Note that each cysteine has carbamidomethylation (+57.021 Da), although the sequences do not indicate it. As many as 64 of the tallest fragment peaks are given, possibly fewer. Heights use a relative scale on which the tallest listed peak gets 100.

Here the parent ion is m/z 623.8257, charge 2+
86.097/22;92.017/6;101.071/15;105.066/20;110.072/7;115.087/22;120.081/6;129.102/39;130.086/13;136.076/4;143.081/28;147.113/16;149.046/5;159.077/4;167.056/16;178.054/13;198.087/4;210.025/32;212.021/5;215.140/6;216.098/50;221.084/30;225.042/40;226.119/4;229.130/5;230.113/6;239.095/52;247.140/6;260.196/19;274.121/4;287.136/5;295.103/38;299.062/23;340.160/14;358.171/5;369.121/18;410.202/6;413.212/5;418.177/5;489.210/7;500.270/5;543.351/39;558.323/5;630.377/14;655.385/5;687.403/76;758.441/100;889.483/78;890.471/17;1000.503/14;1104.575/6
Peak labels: y1+ at 147.113, y2+ at 260.196, y5+ at 543.351, y6+ at 630.377, y7+ at 687.403, y8+ at 758.441, y9+ at 889.483, y11+ at 1104.575, b2+ at 143.081, b3+ at 230.113, b4+ at 358.171, b5+ at 489.210, y1-H2O+ at 129.102, y1-NH3+ at 130.086, y10-NH3+ at 1000.503, y10-H2O++ at 500.270, b4-H2O+ at 340.160, a2+ at 115.087, AS internal at 159.077, SQ-H2O internal at 198.087, SQ internal at 216.098, ASQ internal at 287.136, ASQM internal at 418.177, immonium L/I at 86.097, immonium Q at 101.071
Best hit: AASQMAGSPSVLK, confident, 99%
Mass error: -1.5 ppm
Share of listed intensity explained: 62%
Bond coverage: 9 of 12
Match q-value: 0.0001
Order not fixed by the main ion series: P9-V11

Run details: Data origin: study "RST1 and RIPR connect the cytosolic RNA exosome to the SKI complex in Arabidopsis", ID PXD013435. Sample organism: Arabidopsis thaliana. Conditions of this sample: strain: Col-0; material: flower buds. The digesting enzyme was trypsin. Mass spectrometer used: Q Exactive.